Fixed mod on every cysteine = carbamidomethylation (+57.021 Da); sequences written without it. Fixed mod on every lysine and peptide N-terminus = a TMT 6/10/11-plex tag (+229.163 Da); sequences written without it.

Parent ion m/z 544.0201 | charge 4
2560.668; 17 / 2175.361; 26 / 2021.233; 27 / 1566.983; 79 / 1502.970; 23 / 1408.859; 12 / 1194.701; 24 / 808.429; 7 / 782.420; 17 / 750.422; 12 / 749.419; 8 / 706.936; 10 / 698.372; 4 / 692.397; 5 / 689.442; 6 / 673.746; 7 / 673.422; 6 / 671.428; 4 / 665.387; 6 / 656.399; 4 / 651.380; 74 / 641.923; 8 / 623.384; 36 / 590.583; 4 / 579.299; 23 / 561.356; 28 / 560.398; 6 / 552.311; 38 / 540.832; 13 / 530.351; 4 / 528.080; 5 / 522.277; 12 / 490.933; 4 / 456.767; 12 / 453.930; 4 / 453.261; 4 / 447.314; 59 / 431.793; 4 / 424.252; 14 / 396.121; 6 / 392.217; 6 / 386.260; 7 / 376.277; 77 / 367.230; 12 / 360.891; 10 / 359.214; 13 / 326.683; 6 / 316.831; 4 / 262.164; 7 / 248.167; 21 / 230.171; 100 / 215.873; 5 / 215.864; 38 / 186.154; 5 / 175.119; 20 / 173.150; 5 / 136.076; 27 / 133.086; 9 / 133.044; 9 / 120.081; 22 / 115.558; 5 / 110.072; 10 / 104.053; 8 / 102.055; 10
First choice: EYGFCIM[Oxidation]DNHKER
How sure: 90%
Monoisotopic mass: 2172.0498 Da
Precursor error: +0.7 ppm
Protein match: DNA topoisomerase 1 (TOP1, P11387)
Position in protein: 337-349
Taxon: Homo sapiens
Observed mass: 2172.051 Da
Labelled peaks: y1 175.119, y5^2 456.767, b1 359.214, b2 522.277, b3 579.299, imm E 102.055, imm M 104.053, imm H 110.072, imm F 120.081, imm C(cam) 133.044, imm Y 136.076, tag ion 230.171

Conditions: The sample comes from Homo sapiens. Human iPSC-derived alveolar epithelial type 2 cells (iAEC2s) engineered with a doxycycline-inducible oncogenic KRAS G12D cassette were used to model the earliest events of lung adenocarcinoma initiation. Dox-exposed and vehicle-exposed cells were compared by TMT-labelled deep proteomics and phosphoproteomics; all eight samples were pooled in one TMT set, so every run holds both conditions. The sample: strain: iPSC line with NKX2-1 GFP and SFTPC tdTomato reporters; material: iPSC-derived alveolar epithelial type 2 cells; genotype: doxycycline-inducible KRAS G12D in AAVS1; extract: whole proteome; tmt mix: doxycycline vs vehicle. The proteins had been digested by trypsin. The spectra were recorded on Q Exactive HF-X. These are deconvoluted peaks, so an ion of higher charge, the precursor included, can appear at its 1+ m/z.